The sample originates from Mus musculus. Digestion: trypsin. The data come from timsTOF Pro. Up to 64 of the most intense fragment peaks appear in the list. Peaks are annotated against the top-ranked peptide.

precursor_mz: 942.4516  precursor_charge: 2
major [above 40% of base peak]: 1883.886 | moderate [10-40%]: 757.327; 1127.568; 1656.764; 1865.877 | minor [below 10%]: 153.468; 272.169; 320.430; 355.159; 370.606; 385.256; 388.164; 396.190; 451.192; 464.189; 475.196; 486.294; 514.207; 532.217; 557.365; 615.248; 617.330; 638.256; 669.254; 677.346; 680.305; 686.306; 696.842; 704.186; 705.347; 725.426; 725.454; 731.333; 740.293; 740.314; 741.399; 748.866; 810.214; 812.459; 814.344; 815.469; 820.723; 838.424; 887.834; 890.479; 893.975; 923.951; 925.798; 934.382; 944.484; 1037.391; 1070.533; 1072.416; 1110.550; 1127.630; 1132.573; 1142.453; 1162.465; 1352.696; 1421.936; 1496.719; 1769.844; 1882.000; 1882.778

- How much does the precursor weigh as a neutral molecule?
  The calculation (m/z − 1.00728) × 2 returns 1882.889 Da.

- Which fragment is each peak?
    272.169 y(2) +PR
  385.256 y(3) +L
  486.294 y(4) +T
  725.426 y(7) +PAA
  812.459 y(8) +S
  1070.533 y(10) +EE
  1127.568 y(11) +G
  1352.696 y(14) +PGA
  705.347 y(15)++ +G
  1496.719 y(16) +S
  748.866 y(16)++
  1656.764 y(17) +C(cam)
  1769.844 y(18) +L
  388.164 b(3) +(cam)-GLC(cam)
  475.196 b(4) +S
  532.217 b(5) +G
  757.327 b(8) +PGA
  814.344 b(9) +G
  1072.416 b(11) +EE
  1110.550 y(11)-NH3
  696.842 y(15)-NH3++
  514.207 b(5)-H2O
  1883.886 prec

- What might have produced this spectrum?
  (cam)-GLC(cam)SGPGAGEESPAATLPR [probable, 90%]

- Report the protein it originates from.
  Membrane-associated progesterone receptor component 2 (Pgrmc2, Q80UU9), residues 73 to 91.

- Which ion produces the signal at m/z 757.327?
  m/z 757.327 is labelled b(8), which refers to the first 8 residues (GLCSGPGA), charge 1+.

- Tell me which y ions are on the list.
  y2, y3, y4, y7, y8, y10, y11, y14, y15, y16, y17 and y18.